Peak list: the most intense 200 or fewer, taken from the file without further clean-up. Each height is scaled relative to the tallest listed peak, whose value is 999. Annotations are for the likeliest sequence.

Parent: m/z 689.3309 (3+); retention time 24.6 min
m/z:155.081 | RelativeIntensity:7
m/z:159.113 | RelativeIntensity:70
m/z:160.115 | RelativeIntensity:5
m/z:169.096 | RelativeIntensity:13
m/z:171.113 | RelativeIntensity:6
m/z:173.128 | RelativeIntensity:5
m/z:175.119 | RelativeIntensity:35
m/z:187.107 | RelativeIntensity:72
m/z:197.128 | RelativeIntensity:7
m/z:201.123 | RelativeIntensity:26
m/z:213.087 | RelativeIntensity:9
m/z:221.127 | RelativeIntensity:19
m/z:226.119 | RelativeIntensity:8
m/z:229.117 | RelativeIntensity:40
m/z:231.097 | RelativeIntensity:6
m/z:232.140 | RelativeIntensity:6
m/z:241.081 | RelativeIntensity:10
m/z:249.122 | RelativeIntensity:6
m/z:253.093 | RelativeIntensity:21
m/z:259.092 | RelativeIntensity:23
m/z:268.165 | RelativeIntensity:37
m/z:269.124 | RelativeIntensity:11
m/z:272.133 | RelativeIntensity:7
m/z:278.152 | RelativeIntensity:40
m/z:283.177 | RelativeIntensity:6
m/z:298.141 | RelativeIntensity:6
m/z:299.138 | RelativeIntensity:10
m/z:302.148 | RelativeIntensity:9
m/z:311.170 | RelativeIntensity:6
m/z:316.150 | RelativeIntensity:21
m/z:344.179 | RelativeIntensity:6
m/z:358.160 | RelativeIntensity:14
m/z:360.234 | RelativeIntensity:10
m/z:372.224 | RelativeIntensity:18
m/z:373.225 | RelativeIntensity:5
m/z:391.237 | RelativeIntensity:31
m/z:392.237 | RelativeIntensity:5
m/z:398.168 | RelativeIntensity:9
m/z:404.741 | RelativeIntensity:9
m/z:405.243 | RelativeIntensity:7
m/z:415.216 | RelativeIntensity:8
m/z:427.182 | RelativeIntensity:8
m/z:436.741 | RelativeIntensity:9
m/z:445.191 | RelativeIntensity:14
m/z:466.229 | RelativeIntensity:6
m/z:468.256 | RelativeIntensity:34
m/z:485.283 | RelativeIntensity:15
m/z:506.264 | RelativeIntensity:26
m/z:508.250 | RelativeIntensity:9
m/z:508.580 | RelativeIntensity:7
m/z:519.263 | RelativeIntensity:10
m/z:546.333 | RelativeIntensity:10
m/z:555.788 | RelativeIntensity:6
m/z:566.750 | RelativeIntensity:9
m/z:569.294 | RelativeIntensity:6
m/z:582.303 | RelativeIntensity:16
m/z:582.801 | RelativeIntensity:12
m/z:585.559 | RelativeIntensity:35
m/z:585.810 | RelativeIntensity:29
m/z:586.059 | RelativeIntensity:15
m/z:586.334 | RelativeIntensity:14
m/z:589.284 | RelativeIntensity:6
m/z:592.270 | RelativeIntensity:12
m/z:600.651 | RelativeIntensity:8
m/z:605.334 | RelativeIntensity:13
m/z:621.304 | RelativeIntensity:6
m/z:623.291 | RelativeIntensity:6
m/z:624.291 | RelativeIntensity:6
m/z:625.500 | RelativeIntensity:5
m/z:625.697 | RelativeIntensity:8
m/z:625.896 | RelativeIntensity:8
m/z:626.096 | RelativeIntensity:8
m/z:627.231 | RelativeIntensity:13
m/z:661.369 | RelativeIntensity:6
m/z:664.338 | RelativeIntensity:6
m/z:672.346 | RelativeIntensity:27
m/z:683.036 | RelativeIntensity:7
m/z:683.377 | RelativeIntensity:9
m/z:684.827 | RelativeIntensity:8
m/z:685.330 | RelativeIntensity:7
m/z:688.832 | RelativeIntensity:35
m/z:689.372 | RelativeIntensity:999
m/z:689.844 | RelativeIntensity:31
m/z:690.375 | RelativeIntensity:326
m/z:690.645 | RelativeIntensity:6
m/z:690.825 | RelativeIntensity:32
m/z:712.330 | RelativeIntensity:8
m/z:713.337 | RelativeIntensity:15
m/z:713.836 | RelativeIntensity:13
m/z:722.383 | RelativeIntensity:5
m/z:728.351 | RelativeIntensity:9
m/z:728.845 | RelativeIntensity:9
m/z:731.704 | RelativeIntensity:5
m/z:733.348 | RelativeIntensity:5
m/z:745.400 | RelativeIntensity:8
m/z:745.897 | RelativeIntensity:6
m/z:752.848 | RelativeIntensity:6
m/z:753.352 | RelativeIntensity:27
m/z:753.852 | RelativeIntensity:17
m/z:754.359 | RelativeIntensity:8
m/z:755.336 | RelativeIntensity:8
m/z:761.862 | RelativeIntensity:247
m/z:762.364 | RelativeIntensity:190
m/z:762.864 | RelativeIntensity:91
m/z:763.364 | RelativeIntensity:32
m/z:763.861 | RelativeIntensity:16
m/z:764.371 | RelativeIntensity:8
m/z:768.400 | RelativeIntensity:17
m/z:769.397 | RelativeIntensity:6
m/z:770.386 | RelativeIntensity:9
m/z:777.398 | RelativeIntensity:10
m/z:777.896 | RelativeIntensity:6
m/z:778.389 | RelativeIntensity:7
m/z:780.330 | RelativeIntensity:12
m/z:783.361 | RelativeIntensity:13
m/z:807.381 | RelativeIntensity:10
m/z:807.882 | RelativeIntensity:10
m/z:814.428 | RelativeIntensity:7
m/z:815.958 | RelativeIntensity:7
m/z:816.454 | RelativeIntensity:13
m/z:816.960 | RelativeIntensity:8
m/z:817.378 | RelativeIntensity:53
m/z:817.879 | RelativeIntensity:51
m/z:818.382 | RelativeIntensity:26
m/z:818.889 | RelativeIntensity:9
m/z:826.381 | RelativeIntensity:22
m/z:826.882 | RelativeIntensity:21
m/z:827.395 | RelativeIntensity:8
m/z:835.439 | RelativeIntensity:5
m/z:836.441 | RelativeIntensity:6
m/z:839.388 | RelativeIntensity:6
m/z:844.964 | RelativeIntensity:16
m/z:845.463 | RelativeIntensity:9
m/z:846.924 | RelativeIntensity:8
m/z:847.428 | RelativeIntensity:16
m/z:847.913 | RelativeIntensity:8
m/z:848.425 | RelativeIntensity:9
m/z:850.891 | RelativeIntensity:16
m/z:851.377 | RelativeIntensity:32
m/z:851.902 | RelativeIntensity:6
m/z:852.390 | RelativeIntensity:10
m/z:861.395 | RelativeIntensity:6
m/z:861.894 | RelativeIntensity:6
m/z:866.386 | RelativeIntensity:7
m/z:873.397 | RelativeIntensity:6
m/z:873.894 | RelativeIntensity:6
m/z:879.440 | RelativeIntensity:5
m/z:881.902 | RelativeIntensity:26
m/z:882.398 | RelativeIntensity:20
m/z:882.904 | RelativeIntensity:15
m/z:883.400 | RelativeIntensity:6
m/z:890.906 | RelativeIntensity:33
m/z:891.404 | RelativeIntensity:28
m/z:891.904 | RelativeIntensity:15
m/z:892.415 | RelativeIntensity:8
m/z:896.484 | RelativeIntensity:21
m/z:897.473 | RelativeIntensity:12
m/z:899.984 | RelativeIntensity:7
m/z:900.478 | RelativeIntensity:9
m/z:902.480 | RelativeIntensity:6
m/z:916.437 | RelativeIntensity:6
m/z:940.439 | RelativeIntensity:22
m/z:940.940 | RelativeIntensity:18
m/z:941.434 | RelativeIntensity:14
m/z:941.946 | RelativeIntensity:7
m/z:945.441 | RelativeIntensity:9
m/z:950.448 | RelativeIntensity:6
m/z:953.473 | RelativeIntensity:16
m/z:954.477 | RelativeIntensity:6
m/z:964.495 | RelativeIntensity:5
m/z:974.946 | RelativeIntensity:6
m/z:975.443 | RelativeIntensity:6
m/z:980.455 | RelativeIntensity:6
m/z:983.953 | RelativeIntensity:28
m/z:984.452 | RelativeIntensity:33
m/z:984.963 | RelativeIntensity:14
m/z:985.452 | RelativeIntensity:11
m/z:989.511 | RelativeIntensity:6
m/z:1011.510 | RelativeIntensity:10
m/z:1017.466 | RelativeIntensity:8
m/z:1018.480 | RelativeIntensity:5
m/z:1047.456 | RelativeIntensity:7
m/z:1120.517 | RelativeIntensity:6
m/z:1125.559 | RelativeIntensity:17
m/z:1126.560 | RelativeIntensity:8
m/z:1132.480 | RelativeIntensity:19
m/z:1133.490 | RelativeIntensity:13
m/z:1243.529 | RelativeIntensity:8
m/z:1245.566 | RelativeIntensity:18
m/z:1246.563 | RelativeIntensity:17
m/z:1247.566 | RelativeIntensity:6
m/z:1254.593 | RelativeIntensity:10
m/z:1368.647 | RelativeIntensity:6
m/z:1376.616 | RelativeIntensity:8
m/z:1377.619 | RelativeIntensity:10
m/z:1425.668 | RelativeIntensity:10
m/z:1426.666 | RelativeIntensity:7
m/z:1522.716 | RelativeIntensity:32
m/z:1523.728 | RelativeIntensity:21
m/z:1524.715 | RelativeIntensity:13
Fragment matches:
m/z 278.152: y2
m/z 391.237: y3
m/z 506.264: y4
m/z 605.334: y5
m/z 768.400: y6
m/z 896.484: y7
m/z 1011.510: y8
m/z 1125.559: y9
m/z 1254.593: y10
m/z 1368.647: y11
m/z 684.827: y11++
m/z 1425.668: y12
m/z 713.337: y12++
m/z 1522.716: y13
m/z 761.862: y13++
m/z 826.381: y14++
m/z 890.906: y15++
m/z 940.439: y16++
m/z 983.953: y17++
m/z 187.107: b2
m/z 415.216: b4
m/z 373.225: y3-H2O
m/z 752.848: y13-H2O++
m/z 753.352: y13-NH3++
m/z 817.378: y14-H2O++
m/z 881.902: y15-H2O++
m/z 974.946: y17-H2O++
m/z 169.096: b2-H2O
m/z 268.165: b3-H2O
m/z 159.113: a2
m/z 155.081: internal PG
m/z 201.123: internal VE-CO
m/z 229.117: internal VE
m/z 231.097: internal EE-CO
m/z 241.081: internal EE-H2O
m/z 259.092: internal EE
m/z 269.124: internal PGN
m/z 298.141: internal SVE-H2O
m/z 316.150: internal SVE
m/z 358.160: internal VEE
m/z 398.168: internal EPGN
m/z 445.191: internal SVEE
m/z 627.231: internal PGNEND
m/z 160.115: a2 isotope
m/z 392.237: y3 isotope
m/z 685.330: y11++ isotope
m/z 713.836: y12++ isotope
m/z 753.852: y13-NH3++ isotope
m/z 754.359: y13-NH3++ 2nd isotope
m/z 762.364: y13++ isotope
m/z 762.864: y13++ 2nd isotope
m/z 763.364: y13++ 3rd isotope
m/z 769.397: y6 isotope
m/z 817.879: y14-H2O++ isotope
m/z 818.382: y14-H2O++ 2nd isotope
m/z 818.889: y14-H2O++ 3rd isotope
m/z 826.882: y14++ isotope
m/z 882.398: y15-H2O++ isotope
m/z 882.904: y15-H2O++ 2nd isotope
m/z 883.400: y15-H2O++ 3rd isotope
m/z 891.404: y15++ isotope
m/z 891.904: y15++ 2nd isotope
m/z 940.940: y16++ isotope
m/z 941.434: y16++ 2nd isotope
m/z 975.443: y17-H2O++ isotope
m/z 984.452: y17++ isotope
m/z 1126.560: y9 isotope
m/z 1426.666: y12 isotope
m/z 1523.728: y13 isotope
Candidates:
1) VSVEEPGNENDKYVDIMK - moderate
2) VSVEEPGNENDKYVDLMK - very low

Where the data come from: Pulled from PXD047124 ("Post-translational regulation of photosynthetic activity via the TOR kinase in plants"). The sample was prepared from Nicotiana benthamiana. Sample details: material: leaf; treatment: vehicle (DMSO). Enzymatic digestion was performed using trypsin. Instrument: Q Exactive; fragmentation: HCD.